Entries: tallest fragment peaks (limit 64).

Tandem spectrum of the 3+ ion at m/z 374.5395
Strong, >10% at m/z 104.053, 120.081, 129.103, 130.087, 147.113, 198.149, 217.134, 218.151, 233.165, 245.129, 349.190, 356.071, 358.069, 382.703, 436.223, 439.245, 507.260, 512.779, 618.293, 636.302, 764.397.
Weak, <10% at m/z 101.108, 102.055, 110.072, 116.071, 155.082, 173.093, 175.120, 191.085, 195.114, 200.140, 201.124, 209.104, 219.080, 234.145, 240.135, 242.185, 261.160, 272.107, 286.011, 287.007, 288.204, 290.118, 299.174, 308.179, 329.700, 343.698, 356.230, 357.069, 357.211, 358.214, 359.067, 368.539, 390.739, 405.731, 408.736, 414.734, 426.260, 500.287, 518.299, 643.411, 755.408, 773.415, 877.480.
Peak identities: y1-H2O 129.103, a2 217.134, y7 764.397, FI-CO internal 233.165, b2 245.129, imm F 120.081, y1 147.113, y6 636.302, y1-NH3 130.087, y2 218.151, y9++ 512.779, y5 507.260, y4 436.223, y7++ 382.703, imm M 104.053, y3 349.190, y8++ 439.245, y6-H2O 618.293, imm E 102.055, b3 358.214, y2-H2O 200.140, SM internal 219.080, FIKE internal 518.299, IK internal 242.185, FI internal 261.160, b5-H2O++ 299.174, ASM internal 290.118, b5++ 308.179, y8 877.480, ASM-H2O internal 272.107, SM-CO internal 191.085, imm K 101.108, b7 773.415, y2-NH3 201.124, prec-H2O+++ 368.539, b7-H2O 755.408, b6++ 343.698
Top hit: PFIKEASMAK, 0.99
Error: +1.4 ppm; Backbone bonds with an ion: 9 of 9; Protein match: Short/branched chain specific acyl-CoA dehydrogenase, mitochondrial (ACADSB, P45954); Residues: 362-371; Stretches of unproven order: none

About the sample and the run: The sample comes from Homo sapiens. Sample details: method: Q Exactive, LC-MS/MS. Proteins were subjected to digestion with trypsin. Which fragmentation method? HCD.